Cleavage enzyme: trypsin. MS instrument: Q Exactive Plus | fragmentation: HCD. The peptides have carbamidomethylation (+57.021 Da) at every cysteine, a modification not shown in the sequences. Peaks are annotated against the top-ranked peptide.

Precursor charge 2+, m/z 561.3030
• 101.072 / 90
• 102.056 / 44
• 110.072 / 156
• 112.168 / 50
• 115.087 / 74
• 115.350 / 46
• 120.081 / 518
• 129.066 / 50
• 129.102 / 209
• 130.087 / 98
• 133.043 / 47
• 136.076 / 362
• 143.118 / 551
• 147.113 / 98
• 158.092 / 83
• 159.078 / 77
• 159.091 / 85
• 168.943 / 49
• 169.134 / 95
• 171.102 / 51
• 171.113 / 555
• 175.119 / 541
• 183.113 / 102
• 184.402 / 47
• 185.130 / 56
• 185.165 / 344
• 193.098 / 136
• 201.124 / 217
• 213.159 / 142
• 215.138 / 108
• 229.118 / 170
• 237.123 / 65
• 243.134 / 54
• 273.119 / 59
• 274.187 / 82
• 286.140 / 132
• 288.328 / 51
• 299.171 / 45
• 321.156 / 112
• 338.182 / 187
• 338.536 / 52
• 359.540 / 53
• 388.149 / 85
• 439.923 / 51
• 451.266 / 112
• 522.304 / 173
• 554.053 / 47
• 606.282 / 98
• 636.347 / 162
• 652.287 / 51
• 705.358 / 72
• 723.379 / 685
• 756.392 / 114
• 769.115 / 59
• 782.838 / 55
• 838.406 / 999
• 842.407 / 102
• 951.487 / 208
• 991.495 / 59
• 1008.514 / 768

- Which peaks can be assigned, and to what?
  y1 (175.119), y2 (338.182), y3 (451.266), y4 (522.304), y5 (636.347), y6 (723.379), y7 (838.406), y8 (951.487), y9 (1008.514), b2 (171.113), y1-NH3 (158.092), y2-NH3 (321.156), a2 (143.118), internal AL (185.130), internal ID-CO (201.124), internal ID (229.118), internal SNA (273.119), internal GID (286.140), internal NAL (299.171), internal DSNA (388.149), immonium Y (136.076)

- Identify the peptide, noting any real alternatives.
  IGIDSNALYR
Est. probability: 99%

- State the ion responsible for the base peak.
  The signal at m/z 838.406 is annotated y7: the last 7 residues (DSNALYR), charge 1+.